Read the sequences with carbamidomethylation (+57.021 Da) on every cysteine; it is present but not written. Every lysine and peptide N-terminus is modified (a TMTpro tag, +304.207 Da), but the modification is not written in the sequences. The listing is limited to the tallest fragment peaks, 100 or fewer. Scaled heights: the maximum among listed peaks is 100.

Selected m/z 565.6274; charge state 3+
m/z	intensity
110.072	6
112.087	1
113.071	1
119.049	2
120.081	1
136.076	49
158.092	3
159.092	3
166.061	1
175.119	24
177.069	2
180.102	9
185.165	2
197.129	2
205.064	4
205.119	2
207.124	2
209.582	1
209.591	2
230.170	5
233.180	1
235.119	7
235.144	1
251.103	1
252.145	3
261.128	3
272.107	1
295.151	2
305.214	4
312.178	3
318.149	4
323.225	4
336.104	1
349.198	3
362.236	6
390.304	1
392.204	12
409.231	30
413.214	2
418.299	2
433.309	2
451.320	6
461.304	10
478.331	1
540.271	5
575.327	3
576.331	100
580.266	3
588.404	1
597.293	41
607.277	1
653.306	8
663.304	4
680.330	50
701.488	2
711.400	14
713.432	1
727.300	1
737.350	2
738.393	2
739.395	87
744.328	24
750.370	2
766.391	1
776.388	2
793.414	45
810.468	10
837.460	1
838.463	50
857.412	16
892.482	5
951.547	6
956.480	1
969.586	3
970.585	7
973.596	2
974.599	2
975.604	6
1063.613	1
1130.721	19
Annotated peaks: 175.12 (y1) | 312.18 (y2) | 409.23 (y3) | 205.12 (y3++) | 540.27 (y4) | 597.29 (y5) | 744.33 (y6) | 857.41 (y7) | 956.48 (y8) | 362.24 (b1) | 461.30 (b2) | 576.33 (b3) | 739.40 (b4) | 838.46 (b5) | 951.55 (b6) | 158.09 (y1-NH3) | 295.15 (y2-NH3) | 392.20 (y3-NH3) | 580.27 (y5-NH3) | 680.33 (y6-CH4SO) | 727.30 (y6-NH3) | 793.41 (y7-CH4SO) | 892.48 (y8-CH4SO) | 433.31 (a2) | 711.40 (a4) | 810.47 (a5) | 177.07 (int. M[+15.9949]G-CO) | 205.06 (int. M[+15.9949]G) | 207.12 (int. PH-CO) | 235.12 (int. PH) | 261.13 (int. IM[+15.9949]) | 318.15 (int. IM[+15.9949]G) | 336.10 (int. M[+15.9949]GM) | 110.07 (imm H) | 112.09 (imm R-NH3) | 136.08 (imm Y) | 305.21 (intact tag)
Rank 1: GVDYVIM[+15.9949]GMPHR (99%)
Modifications: oxidation on M7
Elemental formula: C68[13C]7H120N18[15N]2O20S2
Share of listed intensity explained: 84%
Bond coverage: 11 of 11
Protein match: 2-oxoglutarate dehydrogenase complex component E1 (OGDH, A0A9F2NUW0)
Neutral mass: 1693.860 Da

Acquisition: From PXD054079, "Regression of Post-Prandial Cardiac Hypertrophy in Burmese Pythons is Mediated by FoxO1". The sample material stems from Python bivittatus. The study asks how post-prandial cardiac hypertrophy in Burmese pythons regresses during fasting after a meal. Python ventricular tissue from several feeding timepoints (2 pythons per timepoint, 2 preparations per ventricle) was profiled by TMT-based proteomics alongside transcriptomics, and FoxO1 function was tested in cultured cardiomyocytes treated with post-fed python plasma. Experimental condition: material: heart ventricle tissue; mixed: pooled feeding timepoints (TMT multiplex). Protease: trypsin. The peptides were measured on Q Exactive HF-X. Multiply charged fragments may be listed at their singly charged m/z, since the data were charge-deconvoluted.